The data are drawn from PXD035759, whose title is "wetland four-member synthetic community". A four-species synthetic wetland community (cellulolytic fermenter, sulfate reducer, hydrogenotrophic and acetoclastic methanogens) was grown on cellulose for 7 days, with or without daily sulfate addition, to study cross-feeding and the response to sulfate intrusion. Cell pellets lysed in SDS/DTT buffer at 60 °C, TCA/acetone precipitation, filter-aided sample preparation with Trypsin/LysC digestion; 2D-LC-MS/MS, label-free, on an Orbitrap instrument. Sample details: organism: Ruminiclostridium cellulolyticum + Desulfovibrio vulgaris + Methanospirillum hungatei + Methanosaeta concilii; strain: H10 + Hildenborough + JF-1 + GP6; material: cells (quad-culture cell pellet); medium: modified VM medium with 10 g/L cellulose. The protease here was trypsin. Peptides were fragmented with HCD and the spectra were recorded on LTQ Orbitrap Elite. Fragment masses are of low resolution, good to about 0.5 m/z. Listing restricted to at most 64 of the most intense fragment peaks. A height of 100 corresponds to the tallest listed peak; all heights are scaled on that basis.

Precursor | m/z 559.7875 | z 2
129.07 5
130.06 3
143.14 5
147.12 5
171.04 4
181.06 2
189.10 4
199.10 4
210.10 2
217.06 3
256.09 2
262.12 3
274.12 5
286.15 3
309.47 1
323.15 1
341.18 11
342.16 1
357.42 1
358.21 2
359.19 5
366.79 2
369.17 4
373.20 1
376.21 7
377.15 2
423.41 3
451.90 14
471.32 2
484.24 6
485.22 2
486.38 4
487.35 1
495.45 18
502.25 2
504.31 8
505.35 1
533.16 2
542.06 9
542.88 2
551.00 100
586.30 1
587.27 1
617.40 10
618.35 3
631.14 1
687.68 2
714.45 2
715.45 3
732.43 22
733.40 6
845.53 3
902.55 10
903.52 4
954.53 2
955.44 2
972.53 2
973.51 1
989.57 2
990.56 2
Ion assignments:
147.12	y1 +K
262.12	y2 +D
376.21	y3 +N
504.31	y4 +K
617.40	y5 +L
732.43	y6 +D
366.79	y6^2
845.53	y7 +I
423.41	y7^2
902.55	y8 +G
451.90	y8^2
495.45	y9^2 +S
217.06	b2 +ES
274.12	b3 +G
502.25	b5 +ID
129.07	y1-H2O
714.45	y6-H2O
199.10	b2-H2O
256.09	b3-H2O
369.17	b4-H2O
484.24	b5-H2O
954.53	b9-H2O
189.10	a2
551.00	precursor-H2O^2
377.15	y3 iso1
485.22	b5-H2O iso1
505.35	y4 iso1
618.35	y5 iso1
733.40	y6 iso1
903.52	y8 iso1
Match: ESGIDLKNDK
Est. probability: 99%
Chemical formula: C46H79N13O19
Monoisotopic mass: 1117.5615 Da
Intensity explained: 77%
Bonds covered: 9 of 9
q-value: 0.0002
Taxon: Ruminiclostridium cellulolyticum
Precursor neutral mass: 1117.560 Da
Order not shown by the fragments: none